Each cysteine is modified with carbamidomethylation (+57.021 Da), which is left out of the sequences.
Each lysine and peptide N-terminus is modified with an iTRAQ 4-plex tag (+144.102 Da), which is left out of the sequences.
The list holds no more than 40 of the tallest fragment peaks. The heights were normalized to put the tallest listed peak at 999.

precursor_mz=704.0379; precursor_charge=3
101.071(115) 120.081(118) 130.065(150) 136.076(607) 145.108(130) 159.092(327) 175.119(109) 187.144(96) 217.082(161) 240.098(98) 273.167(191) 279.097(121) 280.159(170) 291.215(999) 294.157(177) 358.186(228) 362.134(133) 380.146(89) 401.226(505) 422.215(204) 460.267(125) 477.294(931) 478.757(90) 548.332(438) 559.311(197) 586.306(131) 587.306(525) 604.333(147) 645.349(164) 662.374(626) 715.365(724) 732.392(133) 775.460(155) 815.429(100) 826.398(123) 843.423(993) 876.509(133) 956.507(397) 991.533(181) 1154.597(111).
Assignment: QQWQQLYDTLNAWK, near certain, 99%
PTMs: only the fixed ones; Elemental formula: C92[13C]6H144N24[15N]2O26; Calculated monoisotopic mass: 2109.0887 Da; Error: +1.5 ppm; Intensity explained: 83%; Cleavages seen: 13 of 13; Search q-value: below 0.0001; Taxon: Mus musculus; Precursor neutral mass: 2109.092 Da; Residues whose order the peaks leave open: none
Peak annotations: 101.071 Imm-Q, 136.076 Imm-Y, 145.108 intact tag, 159.092 Imm-W, 217.082 DT internal, 273.167 b1, 279.097 YD internal, 291.215 y1, 362.134 YDT-18 internal, 380.146 YDT internal, 401.226 b2, 460.267 y2-17, 477.294 y2, 548.332 y3, 559.311 a3, 587.306 b3, 645.349 y4-17, 662.374 y4, 715.365 b4, 775.460 y5, 815.429 a5, 826.398 b5-17, 843.423 b5, 876.509 y6, 956.507 b6, 991.533 y7, 1154.597 y8

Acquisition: The sample comes from Mus musculus. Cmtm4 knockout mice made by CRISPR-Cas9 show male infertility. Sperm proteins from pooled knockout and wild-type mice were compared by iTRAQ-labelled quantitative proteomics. Experimental condition: material: sperm; itraq mix: Cmtm4 knockout and wild type. The proteins had been digested by trypsin. Instrument | Q Exactive.